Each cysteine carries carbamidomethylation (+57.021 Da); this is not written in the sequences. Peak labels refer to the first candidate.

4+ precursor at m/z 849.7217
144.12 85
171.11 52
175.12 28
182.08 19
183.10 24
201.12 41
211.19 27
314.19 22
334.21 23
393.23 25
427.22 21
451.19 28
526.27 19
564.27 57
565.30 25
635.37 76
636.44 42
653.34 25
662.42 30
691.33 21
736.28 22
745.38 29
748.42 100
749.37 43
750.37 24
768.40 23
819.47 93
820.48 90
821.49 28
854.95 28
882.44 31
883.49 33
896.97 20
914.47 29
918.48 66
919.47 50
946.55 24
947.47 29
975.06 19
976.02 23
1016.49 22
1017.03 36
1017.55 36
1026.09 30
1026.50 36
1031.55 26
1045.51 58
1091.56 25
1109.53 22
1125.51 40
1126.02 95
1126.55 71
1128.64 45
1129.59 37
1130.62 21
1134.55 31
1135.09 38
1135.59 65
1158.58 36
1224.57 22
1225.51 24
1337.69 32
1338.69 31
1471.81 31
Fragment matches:
175.12  y1
451.19  y3
564.27  y4
565.30  y4 M+1
635.37  y5
691.33  b7
748.42  y6
749.37  y6 M+1
819.47  y7
854.95  b17++
883.49  b27+++
918.48  y8
946.55  b19++
975.06  b20++
1016.49  b21-H2O++
1031.55  y9
1091.56  b22++
1128.64  y10
1129.59  y10 M+1
1135.09  b23++
Sequences that fit:
1) ITSSSSKPVDLIVVGHSLAGTMSPLVALALFER | probable
Molecular formula: C152H255N39O46S
Monoisotopic mass: 3394.8534 Da
Backbone bonds with an ion: 14 of 32
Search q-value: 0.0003
From protein: Fungal lipase-type domain-containing protein (Tery_3825, Q10Y05)
Species: Trichodesmium erythraeum
Neutral mass: 3394.858 Da
Order not fixed by the main ion series: I1-K7, P8-S17, L18-A19, T21-M22, F31-E32

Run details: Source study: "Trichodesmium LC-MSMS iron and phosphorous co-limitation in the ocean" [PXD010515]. The biological source of the sample is Trichodesmium erythraeum IMS101. Proteolysis was carried out with trypsin. The experiment used Orbitrap Fusion as its mass spectrometer. MS2 resolution: low (0.5 m/z tolerance).